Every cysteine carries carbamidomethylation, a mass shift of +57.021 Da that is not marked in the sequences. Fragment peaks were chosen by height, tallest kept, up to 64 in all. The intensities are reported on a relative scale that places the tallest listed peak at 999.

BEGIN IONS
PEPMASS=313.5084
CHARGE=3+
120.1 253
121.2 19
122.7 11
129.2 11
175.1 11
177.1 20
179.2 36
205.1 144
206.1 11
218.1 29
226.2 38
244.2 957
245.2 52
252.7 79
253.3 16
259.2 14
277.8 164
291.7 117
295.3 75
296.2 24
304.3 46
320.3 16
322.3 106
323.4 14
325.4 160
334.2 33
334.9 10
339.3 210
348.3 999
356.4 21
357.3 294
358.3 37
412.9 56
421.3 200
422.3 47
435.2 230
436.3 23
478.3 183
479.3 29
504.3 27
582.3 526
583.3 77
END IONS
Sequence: DQIFIFR [0.90]
Modifications: none | Chemical formula: C45H67N11O11 | Calculated mass: 937.5022 Da | Matched intensity: 74% | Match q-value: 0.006 | Precursor neutral mass: 937.503 Da
Peaks accounted for:
y5^2: 348.3
b2: 244.2
y4: 582.3
b3: 357.3
imm F: 120.1
y3: 435.2
b3-H2O or y5-H2O^2: 339.3
y4^2: 291.7
y2: 322.3
b4^2: 252.7
y4 iso1: 583.3
y2-H2O: 304.3
b2-H2O: 226.2
b3 iso1: 358.3
b4: 504.3
y3 iso1: 436.3

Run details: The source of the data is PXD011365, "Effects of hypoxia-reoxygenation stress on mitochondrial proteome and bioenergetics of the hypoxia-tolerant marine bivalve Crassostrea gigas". This one is from Magallana gigas. The sample: material: gill mitochondria; extract: phosphoprotein-enriched mitochondrial proteins. The digesting enzyme was trypsin. Fragments were measured at unit resolution, so match them within 0.5 m/z.